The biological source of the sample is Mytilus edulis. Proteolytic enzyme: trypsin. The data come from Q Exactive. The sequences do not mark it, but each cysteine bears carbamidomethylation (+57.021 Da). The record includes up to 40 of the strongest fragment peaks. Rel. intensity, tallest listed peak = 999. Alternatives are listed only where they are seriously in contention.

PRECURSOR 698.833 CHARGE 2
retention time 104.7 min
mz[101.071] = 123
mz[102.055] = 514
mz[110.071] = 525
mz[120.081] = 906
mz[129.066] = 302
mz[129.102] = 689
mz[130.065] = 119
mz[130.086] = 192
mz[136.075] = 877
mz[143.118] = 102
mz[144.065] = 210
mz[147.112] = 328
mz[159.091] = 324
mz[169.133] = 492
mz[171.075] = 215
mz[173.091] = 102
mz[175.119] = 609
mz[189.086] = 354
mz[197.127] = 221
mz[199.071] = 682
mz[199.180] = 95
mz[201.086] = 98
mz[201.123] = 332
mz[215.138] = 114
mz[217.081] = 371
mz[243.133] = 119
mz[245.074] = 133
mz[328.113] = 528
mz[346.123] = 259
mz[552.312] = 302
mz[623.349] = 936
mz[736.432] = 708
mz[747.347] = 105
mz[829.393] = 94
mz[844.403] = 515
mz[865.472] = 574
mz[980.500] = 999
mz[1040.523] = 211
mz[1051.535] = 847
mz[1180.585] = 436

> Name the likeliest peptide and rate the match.
DTEADELATYIR
Confidence in the match: very strong, 99%

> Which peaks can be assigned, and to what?
mz,ion
102.055,immonium E
136.075,immonium Y
173.091,internal AT
175.119,y1
189.086,a2
199.071,b2-H2O
201.086,internal EA
215.138,internal EL-CO
217.081,b2
243.133,internal EL
245.074,internal DE
328.113,b3-H2O
346.123,b3
552.312,y4
623.349,y5
736.432,y6
865.472,y7
980.500,y8
1051.535,y9
1180.585,y10

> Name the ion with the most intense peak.
You are looking at y8 at m/z 980.500, which corresponds to the last 8 residues (DELATYIR), charge 1+.

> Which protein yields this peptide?
SWAP70 (MEDL_50662, A0A8S3U3N0), residues 565 to 576 (other genes whose proteins hold it: 2).